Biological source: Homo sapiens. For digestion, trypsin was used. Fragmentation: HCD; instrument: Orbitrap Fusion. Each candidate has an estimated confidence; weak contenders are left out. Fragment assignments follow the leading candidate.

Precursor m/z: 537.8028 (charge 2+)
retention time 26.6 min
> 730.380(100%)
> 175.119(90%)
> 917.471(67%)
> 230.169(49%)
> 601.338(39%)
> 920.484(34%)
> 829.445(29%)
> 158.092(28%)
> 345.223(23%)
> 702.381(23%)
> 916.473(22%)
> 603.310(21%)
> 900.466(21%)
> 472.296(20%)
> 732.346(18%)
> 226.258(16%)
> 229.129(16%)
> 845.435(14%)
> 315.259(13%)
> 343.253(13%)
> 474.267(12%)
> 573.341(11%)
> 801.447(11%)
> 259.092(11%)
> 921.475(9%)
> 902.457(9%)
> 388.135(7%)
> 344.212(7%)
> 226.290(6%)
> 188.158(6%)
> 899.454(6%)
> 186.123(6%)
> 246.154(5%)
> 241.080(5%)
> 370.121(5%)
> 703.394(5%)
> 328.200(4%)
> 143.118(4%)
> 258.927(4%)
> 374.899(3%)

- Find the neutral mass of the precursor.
  It is 1073.591 Da, since (m/z − 1.00728) × 2 gives that value.

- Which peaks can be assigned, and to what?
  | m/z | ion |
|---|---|
| 175.119 | y1 +R |
| 246.154 | y2 +A |
| 345.223 | y3 +V |
| 474.267 | y4 +E |
| 603.310 | y5 +E |
| 732.346 | y6 +E |
| 343.253 | b1 +[TMT6plex]-L |
| 472.296 | b2 +E |
| 601.338 | b3 +E |
| 730.380 | b4 +E |
| 829.445 | b5 +V |
| 158.092 | y1-17 |
| 229.129 | y2-17 |
| 328.200 | y3-17 |
| 315.259 | a1 |
| 573.341 | a3 |
| 702.381 | a4 |
| 801.447 | a5 |
| 241.080 | internal EE-18 |
| 259.092 | internal EE |
| 370.121 | internal EEE-18 |
| 388.135 | internal EEE |
| 230.169 | cleaved tag |

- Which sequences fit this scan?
  [TMT6plex]-LEEEVAR (0.99)

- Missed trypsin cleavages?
  The peptide contains none.

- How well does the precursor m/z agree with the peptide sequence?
  The mass error is -0.9 ppm, as the calculated m/z is 537.8033.